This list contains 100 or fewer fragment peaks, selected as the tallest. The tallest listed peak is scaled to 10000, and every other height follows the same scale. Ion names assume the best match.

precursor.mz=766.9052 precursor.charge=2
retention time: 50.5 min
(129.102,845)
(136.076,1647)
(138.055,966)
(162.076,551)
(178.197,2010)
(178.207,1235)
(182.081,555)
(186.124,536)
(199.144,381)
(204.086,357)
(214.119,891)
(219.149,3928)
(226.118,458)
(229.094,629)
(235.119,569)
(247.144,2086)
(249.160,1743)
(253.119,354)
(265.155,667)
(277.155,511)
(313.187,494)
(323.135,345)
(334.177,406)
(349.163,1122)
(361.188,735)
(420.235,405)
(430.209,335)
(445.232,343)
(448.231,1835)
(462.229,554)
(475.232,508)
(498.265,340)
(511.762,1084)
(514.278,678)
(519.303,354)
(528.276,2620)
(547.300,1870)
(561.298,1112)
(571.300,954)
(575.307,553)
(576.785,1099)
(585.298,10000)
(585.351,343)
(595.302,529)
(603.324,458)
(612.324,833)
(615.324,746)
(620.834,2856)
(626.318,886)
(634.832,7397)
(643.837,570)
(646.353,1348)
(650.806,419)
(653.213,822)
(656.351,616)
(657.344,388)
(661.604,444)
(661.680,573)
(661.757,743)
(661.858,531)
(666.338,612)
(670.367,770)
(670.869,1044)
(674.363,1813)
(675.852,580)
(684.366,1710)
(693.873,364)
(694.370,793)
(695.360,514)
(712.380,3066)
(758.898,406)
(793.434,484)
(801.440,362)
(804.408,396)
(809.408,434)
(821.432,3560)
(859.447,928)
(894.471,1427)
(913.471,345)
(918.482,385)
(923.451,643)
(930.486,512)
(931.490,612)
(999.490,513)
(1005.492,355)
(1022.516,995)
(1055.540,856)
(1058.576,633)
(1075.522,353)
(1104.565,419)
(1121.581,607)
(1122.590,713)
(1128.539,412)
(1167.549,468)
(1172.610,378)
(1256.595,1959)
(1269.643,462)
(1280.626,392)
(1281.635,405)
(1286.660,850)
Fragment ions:
  265.155 y2 +VF
  615.324 y5 +HNV
  712.380 y6 +P
  859.447 y7 +F
  930.486 y8 +A
  1058.576 y9 +K
  1172.610 y10 +N
  1286.660 y11 +N
  643.837 y11^2
  247.144 b2 +FV
  361.188 b3 +N
  475.232 b4 +N
  603.324 b5 +K
  674.363 b6 +A
  821.432 b7 +F
  918.482 b8 +P
  1055.540 b9 +H
  528.276 b9^2
  585.298 b10^2 +N
  634.832 b11^2 +V
  684.366 b12^2 +V
  1269.643 y11-NH3
  656.351 b6-H2O
  657.344 b6-NH3
  804.408 b7-NH3
  576.785 b10-NH3^2
  626.318 b11-NH3^2
  675.852 b12-NH3^2
  219.149 a2
  793.434 a7
  186.124 int. VN-CO
  199.144 int. VV
  214.119 int. VN
  229.094 int. NN
  235.119 int. PH
  313.187 int. NVV
  349.163 int. PHN
  448.231 int. PHNV
  547.300 int. PHNVV
Possible identities:
* FVNNKAFPHNVVF (0.99)
Mods: none | Calculated monoisotopic mass: 1531.7936 Da | Precursor mass error: +1.5 ppm | Intensity explained: 57% | Bond coverage: 11 of 12 | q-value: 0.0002 | Neutral mass: 1531.796 Da | Order not fixed by the main ion series: F1-V2

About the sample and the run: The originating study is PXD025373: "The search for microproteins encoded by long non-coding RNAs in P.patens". Organism: Physcomitrium patens. Experimental condition: material: gametophore; extract: endogenous peptides. Enzyme: none (no digestion step). Fragmentation was carried out by HCD, with Q Exactive HF as the instrument.